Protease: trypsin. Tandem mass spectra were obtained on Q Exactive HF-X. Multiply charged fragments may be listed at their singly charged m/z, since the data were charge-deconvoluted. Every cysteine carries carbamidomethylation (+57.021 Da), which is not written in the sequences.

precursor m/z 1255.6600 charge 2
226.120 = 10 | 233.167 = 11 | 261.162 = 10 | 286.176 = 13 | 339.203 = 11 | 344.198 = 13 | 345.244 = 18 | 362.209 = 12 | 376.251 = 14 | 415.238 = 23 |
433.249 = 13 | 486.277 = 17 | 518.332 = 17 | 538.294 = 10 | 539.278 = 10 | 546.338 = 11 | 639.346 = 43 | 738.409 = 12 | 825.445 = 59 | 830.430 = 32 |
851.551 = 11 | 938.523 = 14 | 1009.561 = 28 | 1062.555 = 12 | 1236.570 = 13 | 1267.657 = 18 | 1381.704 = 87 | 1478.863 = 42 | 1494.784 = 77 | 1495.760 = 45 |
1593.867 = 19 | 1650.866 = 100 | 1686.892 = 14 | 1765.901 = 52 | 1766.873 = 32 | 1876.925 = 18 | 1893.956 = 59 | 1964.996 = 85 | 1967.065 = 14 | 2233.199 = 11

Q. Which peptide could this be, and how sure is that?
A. FLTALAQDGVINEEALSVTELDR[Label:13C(6)], probability 99%

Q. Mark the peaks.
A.
- 538.294: y4
- 639.346: y5
- 738.409: y6
- 825.445: y7
- 938.523: y8
- 1009.561: y9
- 1267.657: y11
- 1381.704: y12
- 1494.784: y13
- 1593.867: y14
- 1650.866: y15
- 1765.901: y16
- 1893.956: y17
- 1964.996: y18
- 261.162: b2
- 362.209: b3
- 433.249: b4
- 546.338: b5
- 1876.925: y17-NH3
- 344.198: b3-H2O
- 415.238: b4-H2O
- 233.167: a2
- 286.176: internal-LTA

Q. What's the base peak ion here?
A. The peak at m/z 1650.866 belongs to y15, i.e. the last 15 residues (GVINEEALSVTELDR), charge 1+.

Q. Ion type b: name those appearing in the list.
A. b2, b3, b4 and b5.

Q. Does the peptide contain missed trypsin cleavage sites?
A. Missed sites: 0.

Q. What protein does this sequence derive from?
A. Programmed cell death 6-interacting protein (PDCD6IP, Q8WUM4), residues 584 to 606.